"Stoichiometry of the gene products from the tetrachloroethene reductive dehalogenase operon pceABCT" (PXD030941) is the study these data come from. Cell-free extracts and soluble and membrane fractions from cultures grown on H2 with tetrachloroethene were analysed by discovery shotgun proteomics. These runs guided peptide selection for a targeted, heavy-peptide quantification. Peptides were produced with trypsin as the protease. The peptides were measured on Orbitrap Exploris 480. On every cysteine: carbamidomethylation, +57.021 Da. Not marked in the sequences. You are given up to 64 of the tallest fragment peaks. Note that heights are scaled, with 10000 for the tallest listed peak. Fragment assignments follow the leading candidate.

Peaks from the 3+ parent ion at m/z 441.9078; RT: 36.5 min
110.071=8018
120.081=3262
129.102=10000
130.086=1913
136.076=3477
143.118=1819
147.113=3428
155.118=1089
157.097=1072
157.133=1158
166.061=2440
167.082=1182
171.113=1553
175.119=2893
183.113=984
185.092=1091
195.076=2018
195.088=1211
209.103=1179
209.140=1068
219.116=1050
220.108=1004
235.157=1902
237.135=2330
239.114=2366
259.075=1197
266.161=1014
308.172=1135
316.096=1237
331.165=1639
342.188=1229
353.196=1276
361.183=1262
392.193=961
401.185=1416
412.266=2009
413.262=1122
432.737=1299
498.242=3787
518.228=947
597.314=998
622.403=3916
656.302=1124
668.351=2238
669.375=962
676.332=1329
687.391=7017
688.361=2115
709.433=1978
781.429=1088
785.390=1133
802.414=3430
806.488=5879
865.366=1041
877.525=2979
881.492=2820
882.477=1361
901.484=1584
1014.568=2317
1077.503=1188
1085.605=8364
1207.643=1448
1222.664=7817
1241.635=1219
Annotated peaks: [(147.113, "y1 +K"), (412.266, "y3 +HK"), (622.403, "y5 +PI"), (709.433, "y6 +S"), (806.488, "y7 +P"), (877.525, "y8 +A"), (518.228, "b5"), (129.102, "y1-H2O"), (130.086, "y1-NH3"), (259.075, "b2-H2O"), (316.096, "b3-H2O"), (110.071, "H immonium")]
Top hit: EM[+15.9949]GIAPSPIHKK (prob. 99%)
Elemental formula: C58H98N16O17S; Precursor mass error: -0.1 ppm; Share of listed intensity explained: 30%; Bonds covered: 6 of 11; Precursor neutral mass: 1322.702 Da